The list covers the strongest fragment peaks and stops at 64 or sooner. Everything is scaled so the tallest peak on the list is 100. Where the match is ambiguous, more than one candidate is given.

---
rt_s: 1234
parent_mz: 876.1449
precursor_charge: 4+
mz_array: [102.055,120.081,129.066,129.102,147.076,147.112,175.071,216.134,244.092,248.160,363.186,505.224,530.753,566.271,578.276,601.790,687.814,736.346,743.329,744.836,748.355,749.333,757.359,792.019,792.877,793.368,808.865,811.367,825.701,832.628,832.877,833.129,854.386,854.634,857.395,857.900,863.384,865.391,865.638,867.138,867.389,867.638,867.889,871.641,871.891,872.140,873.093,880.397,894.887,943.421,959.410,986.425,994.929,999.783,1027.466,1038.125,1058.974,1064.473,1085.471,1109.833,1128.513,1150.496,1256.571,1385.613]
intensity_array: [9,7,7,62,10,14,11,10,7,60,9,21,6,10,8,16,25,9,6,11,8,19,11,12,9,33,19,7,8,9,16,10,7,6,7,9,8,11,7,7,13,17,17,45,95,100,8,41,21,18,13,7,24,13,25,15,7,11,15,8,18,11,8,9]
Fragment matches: 147.112: y1 +K, 248.160: y2 +T, 363.186: y3 +D, 578.276: y5 +SQ, 736.346: y7 +GT, 793.368: y8 +G, 880.397: y9 +S, 1027.466: y10 +F, 1128.513: y11 +T, 1256.571: y12 +Q, 1385.613: y13 +E, 757.359: y14++ +K, 792.877: y15++ +A, 857.395: y16++ +E, 943.421: y18++ +GD, 1064.473: y20++ +NQ, 1150.496: y22++ +GD, 999.783: y29+++, 1038.125: y30+++ +D, 1109.833: y32+++ +SK, 832.628: y32++++, 854.386: y33++++ +S, 175.071: b2 +SS, 505.224: b5 +SKD, 748.355: b7 +SR, 530.753: b10++ +PSQ, 566.271: b11++ +A, 601.790: b12++ +A, 687.814: b14++ +GD, 744.836: b15++ +N, 808.865: b16++ +Q, 894.887: b18++ +GD, 959.410: b19++ +E, 994.929: b20++ +A, 1058.974: b21++ +K, 749.333: b22+++ +E, 792.019: b23+++ +Q, 825.701: b24+++ +T, 1085.471: b32+++, 129.102: y1-H2O, 244.092: b3-H2O, 147.076: a2, 871.641: parent-H2O++++, 871.891: parent-NH3++++, 129.066: int AG, 216.134: int SK, 102.055: E immonium, 120.081: F immonium, 832.877: y32++++ isotope, 833.129: y32++++ 2nd isotope, 854.634: y33++++ isotope, 857.900: y16++ isotope, 872.140: parent-NH3++++ isotope
Potential peptides: {"SSSKDSRPSQAAGDNQGDEAKEQTFSGGTSQDTK": "99%"}
Elemental formula: C138H221N45O62 | Mass error: -0.5 ppm | Matched intensity: 90% | Organism: Homo sapiens | Precursor neutral mass: 3500.550 Da

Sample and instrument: Source species: Homo sapiens. Conditions of this sample: method: strong cation exchange fractionation; extract: strong cation exchange peptide fraction; fraction: SCX fraction 4. Digestion protease: trypsin. Which fragmentation method? HCD.